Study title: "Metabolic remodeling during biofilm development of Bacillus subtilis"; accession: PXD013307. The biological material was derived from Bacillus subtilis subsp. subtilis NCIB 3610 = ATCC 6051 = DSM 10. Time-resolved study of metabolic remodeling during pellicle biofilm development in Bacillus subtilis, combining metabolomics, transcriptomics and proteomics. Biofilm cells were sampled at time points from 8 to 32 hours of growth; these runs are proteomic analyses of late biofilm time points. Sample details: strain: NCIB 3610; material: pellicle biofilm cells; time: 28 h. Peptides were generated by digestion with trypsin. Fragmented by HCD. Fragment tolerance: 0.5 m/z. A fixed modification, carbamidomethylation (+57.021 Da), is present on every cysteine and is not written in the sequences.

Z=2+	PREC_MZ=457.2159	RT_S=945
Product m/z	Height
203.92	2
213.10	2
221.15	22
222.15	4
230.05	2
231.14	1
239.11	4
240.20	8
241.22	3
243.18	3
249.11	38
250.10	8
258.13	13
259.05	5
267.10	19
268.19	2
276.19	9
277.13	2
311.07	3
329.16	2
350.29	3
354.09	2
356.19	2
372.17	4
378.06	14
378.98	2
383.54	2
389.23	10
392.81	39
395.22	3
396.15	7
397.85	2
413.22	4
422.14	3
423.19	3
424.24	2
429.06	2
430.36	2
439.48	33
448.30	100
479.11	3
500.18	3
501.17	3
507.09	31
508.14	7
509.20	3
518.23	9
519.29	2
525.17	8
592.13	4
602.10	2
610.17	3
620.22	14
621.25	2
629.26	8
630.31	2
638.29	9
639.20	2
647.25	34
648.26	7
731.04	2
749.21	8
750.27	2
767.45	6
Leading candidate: EHEELEK (confident)
PTMs: none
Formula: C38H60N10O16
Monoisotopic mass: 912.4189 Da
Error: -1.8 ppm
Bond coverage: 5 of 6
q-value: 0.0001
Species: Bacillus subtilis
Neutral mass: 912.417 Da
Identified fragments:
- y2, 276.19
- y3, 389.23
- y4, 518.23
- y5, 647.25
- y6^2, 392.81
- b2, 267.10
- b3, 396.15
- b4, 525.17
- b5, 638.29
- y2-18, 258.13
- y3-17, 372.17
- y4-18, 500.18
- y5-18, 629.26
- b2-18, 249.11
- b3-18, 378.06
- b4-18, 507.09
- b5-18, 620.22
- b6-18, 749.21
- a2, 239.11
- precursor-18^2, 448.30
- b3-18 isotope, 378.98
- b4-18 isotope, 508.14
- y4 isotope, 519.29
- b5-18 isotope, 621.25
- b5 isotope, 639.20
- y5 isotope, 648.26
- b6-18 isotope, 750.27